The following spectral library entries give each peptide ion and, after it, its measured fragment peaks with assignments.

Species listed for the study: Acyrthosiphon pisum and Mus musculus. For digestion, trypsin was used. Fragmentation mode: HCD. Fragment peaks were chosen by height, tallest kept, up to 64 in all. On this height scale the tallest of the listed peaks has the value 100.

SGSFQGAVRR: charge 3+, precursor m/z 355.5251
110.071 <14.0%>  112.087 <4.5%> [R-NH3 immonium]  116.016 <3.5%>  117.066 <13.8%> [a2]
120.081 <28.6%> [F immonium]  126.128 <9.3%>  127.125 <10.8%>  127.131 <14.5%>
128.128 <17.4%>  128.134 <30.3%>  129.102 <10.5%>  129.131 <39.0%>
130.086 <4.8%>  133.043 <24.3%>  134.148 <8.0%>  136.076 <5.4%>
141.102 <9.8%>  145.061 <11.6%> [b2]  147.113 <3.4%>  157.133 <2.7%>
161.038 <6.6%>  165.102 <3.0%>  167.081 <2.7%>  169.097 <4.3%>
175.119 <19.2%> [y1]  178.053 <2.7%>  187.090 <11.2%>  204.134 <2.8%>
207.113 <12.9%>  213.164 <2.7%>  214.101 <5.7%>  215.085 <26.3%>
230.170 <5.5%>  232.111 <76.0%>  233.095 <2.4%>  245.154 <2.9%>
246.124 <2.4%>  279.677 <5.2%> [y5++]  285.010 <3.7%>  286.009 <5.4%>
305.214 <10.2%>  314.194 <3.2%> [y2-NH3]  335.193 <7.0%> [y6-NH3++]  343.706 <10.1%> [y6++]
346.708 <3.2%>  362.236 <3.2%>  388.288 <8.2%>  402.246 <2.4%>
405.228 <2.6%>  413.262 <3.6%> [y3-NH3]  417.241 <9.3%> [y7++]  450.316 <3.0%>
451.320 <100.0%>  460.757 <11.5%> [y8++]  461.304 <3.9%>  480.262 <3.9%> [y9-H2O++]
489.267 <11.7%> [y9++]  499.295 <3.1%>  541.320 <10.8%> [y5-NH3]  550.388 <16.9%>
558.347 <5.5%> [y5]  652.352 <5.0%>  669.379 <8.3%> [y6-NH3]  686.404 <2.5%> [y6]
Assignment confidence: almost certain

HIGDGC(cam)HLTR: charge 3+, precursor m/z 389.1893
110.071 <100.0%> [H immonium]  112.087 <2.1%> [R-NH3 immonium]  115.087 <1.5%>  116.016 <3.8%>
116.071 <1.5%>  126.128 <1.4%>  127.050 <3.0%>  127.125 <1.5%>
127.131 <1.5%>  128.128 <1.5%>  128.134 <1.6%>  129.131 <2.1%>
133.043 <5.3%> [C(cam) immonium]  134.148 <1.0%>  138.066 <2.7%>  143.118 <1.0%> [internal IG-CO]
144.048 <1.3%>  145.061 <1.3%> [internal GD-CO]  158.092 <3.0%> [y1-NH3]  171.113 <1.1%> [internal IG]
173.056 <2.5%> [internal GD]  175.119 <14.4%> [y1]  178.134 <8.1%>  206.129 <1.4%>
215.139 <1.0%> [internal LT]  223.155 <26.3%> [a2]  229.093 <2.0%>  247.104 <1.0%>
251.150 <11.2%> [b2]  259.140 <2.6%> [y2-NH3]  263.658 <10.6%> [y4++]  276.167 <12.6%> [y2]
290.161 <1.3%> [b3-H2O]  298.097 <1.1%> [internal C(cam)H]  308.172 <1.1%> [b3]  335.160 <1.3%> [y5-NH3++]
343.674 <2.0%> [y5++]  355.118 <1.3%> [internal GC(cam)H]  371.240 <1.1%> [y3-H2O]  372.185 <5.9%> [y6++]
372.224 <1.2%> [y3-NH3]  375.161 <1.8%>  418.695 <1.3%>  423.199 <3.1%> [b4]
429.698 <2.9%> [y7++]  449.203 <1.3%> [y8-H2O++]  452.225 <1.1%> [a5]  458.209 <6.1%> [y8++]
480.220 <2.3%> [b5]  497.247 <4.2%>  499.172 <3.0%>  509.282 <1.3%> [y4-NH3]
526.309 <16.5%> [y4]  527.167 <3.0%>  549.242 <1.4%>  612.255 <4.4%> [a6]
621.405 <1.6%>  622.408 <1.7%>  640.250 <5.8%> [b6]  686.340 <3.0%> [y5]
743.361 <8.7%> [y6]  858.388 <2.6%> [y7]  915.410 <11.4%> [y8]
Assignment confidence: almost certain

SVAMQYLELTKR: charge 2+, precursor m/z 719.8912
110.071 <24.1%>  114.091 <4.3%>  120.081 <15.9%>  126.128 <20.8%>
127.087 <13.6%>  127.125 <27.3%>  127.131 <22.3%>  129.102 <9.2%>
129.138 <24.7%>  130.135 <28.6%>  133.043 <9.8%>  134.148 <15.7%>
136.076 <10.7%> [Y immonium]  149.074 <5.7%>  159.113 <87.3%> [a2]  171.113 <6.1%> [internal VA]
175.090 <15.0%> [internal AM-CO]  175.119 <34.2%> [y1]  178.053 <13.0%>  181.097 <7.5%>
187.108 <63.9%> [b2]  199.108 <4.7%>  203.085 <8.7%> [internal AM]  210.025 <12.8%>
230.170 <4.6%>  243.134 <5.7%> [internal LE]  258.145 <58.0%> [b3]  260.106 <11.8%> [internal MQ]
303.214 <4.7%> [y2]  305.215 <7.6%>  331.143 <10.6%> [internal AMQ]  388.288 <7.8%>
404.262 <9.4%> [y3]  451.320 <5.0%>  479.746 <4.5%>  516.795 <10.2%> [y8-H2O++]
517.289 <8.7%> [y8-NH3++]  517.345 <23.3%> [y4]  570.368 <4.3%>  580.784 <4.4%>
581.286 <5.3%>  611.351 <5.5%>  623.314 <5.2%>  631.352 <4.3%>
645.307 <6.2%>  645.807 <8.5%>  646.388 <34.5%> [y5]  680.316 <5.0%>
694.351 <10.3%>  725.822 <5.2%>  742.440 <4.7%> [y6-NH3]  749.399 <6.7%>
759.472 <57.8%> [y6]  765.388 <7.6%>  822.411 <4.8%>  905.511 <5.0%> [y7-NH3]
922.536 <100.0%> [y7]  1032.583 <8.4%> [y8-H2O]  1033.569 <25.9%> [y8-NH3]  1050.594 <71.3%> [y8]
1164.613 <4.5%> [y9-NH3]  1181.636 <39.6%> [y9]  1235.646 <6.8%> [y10-NH3]  1252.672 <54.9%> [y10]
Assignment confidence: almost certain